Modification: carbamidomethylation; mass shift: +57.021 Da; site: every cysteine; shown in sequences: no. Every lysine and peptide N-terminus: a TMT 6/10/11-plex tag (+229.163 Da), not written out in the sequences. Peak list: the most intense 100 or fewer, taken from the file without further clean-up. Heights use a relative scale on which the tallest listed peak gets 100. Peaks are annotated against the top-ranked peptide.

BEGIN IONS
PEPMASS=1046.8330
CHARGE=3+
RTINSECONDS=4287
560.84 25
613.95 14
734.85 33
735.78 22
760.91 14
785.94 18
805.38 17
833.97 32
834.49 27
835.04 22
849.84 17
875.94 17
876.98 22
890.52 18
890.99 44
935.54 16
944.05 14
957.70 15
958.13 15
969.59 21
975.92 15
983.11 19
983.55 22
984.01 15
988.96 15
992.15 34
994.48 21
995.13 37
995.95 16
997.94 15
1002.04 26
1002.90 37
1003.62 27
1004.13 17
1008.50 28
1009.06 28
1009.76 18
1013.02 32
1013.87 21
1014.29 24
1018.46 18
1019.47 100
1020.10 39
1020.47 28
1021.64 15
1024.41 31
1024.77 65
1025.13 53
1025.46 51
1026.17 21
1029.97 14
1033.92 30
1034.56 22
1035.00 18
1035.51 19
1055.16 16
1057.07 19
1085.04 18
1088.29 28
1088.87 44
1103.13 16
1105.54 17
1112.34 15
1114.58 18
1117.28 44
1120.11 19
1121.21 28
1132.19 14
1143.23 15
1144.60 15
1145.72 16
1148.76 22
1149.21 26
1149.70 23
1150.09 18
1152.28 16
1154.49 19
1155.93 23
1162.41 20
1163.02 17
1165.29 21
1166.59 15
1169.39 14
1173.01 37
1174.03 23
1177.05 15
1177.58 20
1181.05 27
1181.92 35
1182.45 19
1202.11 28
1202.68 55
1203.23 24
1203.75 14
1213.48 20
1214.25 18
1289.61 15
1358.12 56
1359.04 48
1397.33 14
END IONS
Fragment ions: y4 560.84; y6 734.85; y7 849.84; y8 1013.02; y9 1173.01; y11 1358.12; b3 613.95; b13²⁺ 833.97; b14²⁺ 890.99; b16²⁺ 983.55; b19²⁺ 1202.68; b21²⁺ 1289.61; y8 iso1 1013.87; y9 iso1 1174.03; y11 iso1 1359.04
Assignment: RLDLTYSFLGSQGIGQCYDSSPCER
Confidence: 0.90
PTMs: only the fixed ones
Calculated mass: 3137.4749 Da
Precursor mass error: +0.7 ppm
Backbone bonds with an ion: 8 of 24
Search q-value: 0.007
Species: Homo sapiens
Neutral mass: 3137.477 Da
Order not fixed by the main ion series: R1-D3, L4-G13, G15-Q16, P22-R25

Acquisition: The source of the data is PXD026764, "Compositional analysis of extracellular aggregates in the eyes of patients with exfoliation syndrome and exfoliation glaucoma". The sample originates from Homo sapiens. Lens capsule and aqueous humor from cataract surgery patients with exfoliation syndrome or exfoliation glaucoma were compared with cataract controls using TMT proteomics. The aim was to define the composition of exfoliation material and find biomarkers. Experimental condition: material: lens capsule; fraction: 35% acetonitrile elution step. enzyme=trypsin. Note that the data were acquired on Orbitrap Fusion with CID fragmentation. The fragment scans are low resolution (about ±0.5 m/z).